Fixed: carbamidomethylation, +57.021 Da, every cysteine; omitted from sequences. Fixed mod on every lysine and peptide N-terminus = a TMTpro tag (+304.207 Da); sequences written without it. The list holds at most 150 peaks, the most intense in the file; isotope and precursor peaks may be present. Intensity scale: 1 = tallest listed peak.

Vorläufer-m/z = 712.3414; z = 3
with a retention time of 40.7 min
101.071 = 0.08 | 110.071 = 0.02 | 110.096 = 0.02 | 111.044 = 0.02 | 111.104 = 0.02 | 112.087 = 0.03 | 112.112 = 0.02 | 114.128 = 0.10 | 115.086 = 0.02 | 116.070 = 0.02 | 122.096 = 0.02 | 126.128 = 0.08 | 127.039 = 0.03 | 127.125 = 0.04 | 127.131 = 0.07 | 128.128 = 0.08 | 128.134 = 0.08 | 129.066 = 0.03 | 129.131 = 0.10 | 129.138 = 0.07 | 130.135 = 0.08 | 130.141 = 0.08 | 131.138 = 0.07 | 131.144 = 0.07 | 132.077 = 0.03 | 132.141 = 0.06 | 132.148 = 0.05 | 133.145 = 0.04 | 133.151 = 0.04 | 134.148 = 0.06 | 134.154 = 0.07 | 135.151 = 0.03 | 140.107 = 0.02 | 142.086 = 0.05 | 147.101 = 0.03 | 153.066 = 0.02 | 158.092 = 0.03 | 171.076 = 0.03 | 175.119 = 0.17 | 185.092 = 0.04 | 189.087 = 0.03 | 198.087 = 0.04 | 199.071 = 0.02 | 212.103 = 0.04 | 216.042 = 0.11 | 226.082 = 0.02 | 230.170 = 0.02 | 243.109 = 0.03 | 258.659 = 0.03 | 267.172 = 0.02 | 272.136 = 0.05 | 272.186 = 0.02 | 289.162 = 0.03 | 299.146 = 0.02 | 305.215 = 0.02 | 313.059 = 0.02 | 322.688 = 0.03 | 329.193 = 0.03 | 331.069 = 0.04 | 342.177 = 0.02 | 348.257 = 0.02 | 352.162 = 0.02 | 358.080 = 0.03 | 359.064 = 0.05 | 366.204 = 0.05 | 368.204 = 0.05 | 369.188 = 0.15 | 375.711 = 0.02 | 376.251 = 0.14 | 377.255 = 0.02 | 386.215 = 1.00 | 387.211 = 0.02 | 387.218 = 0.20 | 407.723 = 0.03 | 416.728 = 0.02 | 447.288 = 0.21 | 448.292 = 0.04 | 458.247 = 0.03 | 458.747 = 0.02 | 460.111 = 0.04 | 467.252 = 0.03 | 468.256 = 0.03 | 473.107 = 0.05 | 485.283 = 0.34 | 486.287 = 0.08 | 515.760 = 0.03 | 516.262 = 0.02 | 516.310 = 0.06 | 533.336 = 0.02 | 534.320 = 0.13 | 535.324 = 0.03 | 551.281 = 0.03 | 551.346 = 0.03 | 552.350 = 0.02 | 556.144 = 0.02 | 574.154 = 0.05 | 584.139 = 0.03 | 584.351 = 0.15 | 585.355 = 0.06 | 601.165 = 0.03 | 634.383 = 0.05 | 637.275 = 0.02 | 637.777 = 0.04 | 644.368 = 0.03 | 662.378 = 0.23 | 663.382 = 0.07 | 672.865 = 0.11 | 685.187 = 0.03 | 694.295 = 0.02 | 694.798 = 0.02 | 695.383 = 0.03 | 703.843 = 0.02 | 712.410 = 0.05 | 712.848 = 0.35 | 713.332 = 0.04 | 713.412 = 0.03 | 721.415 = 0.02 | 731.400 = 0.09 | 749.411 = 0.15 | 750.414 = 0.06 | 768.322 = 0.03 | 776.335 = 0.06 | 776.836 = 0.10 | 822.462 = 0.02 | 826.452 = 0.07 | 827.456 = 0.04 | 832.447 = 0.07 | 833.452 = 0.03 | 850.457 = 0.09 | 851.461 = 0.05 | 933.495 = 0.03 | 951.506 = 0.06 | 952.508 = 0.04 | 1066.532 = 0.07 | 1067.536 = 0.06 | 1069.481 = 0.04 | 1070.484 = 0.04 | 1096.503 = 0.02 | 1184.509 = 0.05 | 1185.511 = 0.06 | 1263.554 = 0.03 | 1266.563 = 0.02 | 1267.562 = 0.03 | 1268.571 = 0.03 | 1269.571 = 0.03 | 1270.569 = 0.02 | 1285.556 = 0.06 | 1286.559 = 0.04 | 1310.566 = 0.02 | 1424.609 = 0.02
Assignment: AASQSTTDY[Phospho]NQVVPNR
Confidence: very strong
PTMs: phosphorylation on Y9
Formula: C80[13C]7H141N24[15N]2O34P
Cleavages seen: 14 of 15
Source protein: Rho GTPase-activating protein 21 (ARHGAP21, Q5T5U3)
Explained peaks: imm(Q) = 101.071 | imm(R-NH3) = 112.087 | tag reporter = 126.128 | tag reporter = 127.125 | tag reporter = 127.131 | tag reporter = 128.128 | tag reporter = 128.134 | tag reporter = 129.131 | tag reporter = 129.138 | tag reporter = 130.135 | tag reporter = 130.141 | tag reporter = 131.138 | tag reporter = 131.144 | tag reporter = 132.141 | tag reporter = 132.148 | tag reporter = 133.145 | tag reporter = 133.151 | tag reporter = 134.148 | tag reporter = 134.154 | tag reporter = 135.151 | y1-NH3 = 158.092 | ST-H2O internal = 171.076 | y1 = 175.119 | ST internal = 189.087 | PN internal = 212.103 | imm(Y(ph)) = 216.042 | NQ internal = 243.109 | y2-NH3 = 272.136 | y2 = 289.162 | tag ion = 305.215 | DY[Phospho]-CO internal = 331.069 | NQV internal = 342.177 | a1 = 348.257 | Y[Phospho]N internal = 358.080 | DY[Phospho] internal = 359.064 | y3-H2O = 368.204 | y3-NH3 = 369.188 | b1 = 376.251 | b1 M+1 = 377.255 | y3 = 386.215 | y3 M+1 = 387.218 | b2 = 447.288 | b2 M+1 = 448.292 | TDY[Phospho] internal = 460.111 | DY[Phospho]N internal = 473.107 | y4 = 485.283 | y4 M+1 = 486.287 | b3-H2O = 516.310 | b3 = 534.320 | b3 M+1 = 535.324 | TDY[Phospho]N internal = 574.154 | y5 = 584.351 | y5 M+1 = 585.355 | DY[Phospho]NQ internal = 601.165 | a4 = 634.383 | b4-H2O = 644.368 | b4 = 662.378 | b4 M+1 = 663.382 | y6-NH3 = 695.383 | a5 = 721.415 | b5-H2O = 731.400 | b5 = 749.411 | b5 M+1 = 750.414 | a6 = 822.462 | y7 = 826.452 | y7 M+1 = 827.456 | b6-H2O = 832.447 | b6-H2O M+1 = 833.452 | b6 = 850.457 | b6 M+1 = 851.461 | b7-H2O = 933.495 | b7 = 951.506 | b7 M+1 = 952.508 | b8 = 1066.532 | b8 M+1 = 1067.536 | y8 = 1069.481 | y8 M+1 = 1070.484 | y9 = 1184.509 | y9 M+1 = 1185.511 | y10 = 1285.556 | y10 M+1 = 1286.559

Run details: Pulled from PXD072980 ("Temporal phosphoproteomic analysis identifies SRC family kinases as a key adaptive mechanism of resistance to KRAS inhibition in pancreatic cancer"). The sample under study is from Homo sapiens. The sample: strain: Panc 04.03; material: pancreatic cancer cells. The proteins were cleaved with trypsin. The fragmentation method was HCD, and the measurements were made on Orbitrap Exploris 480.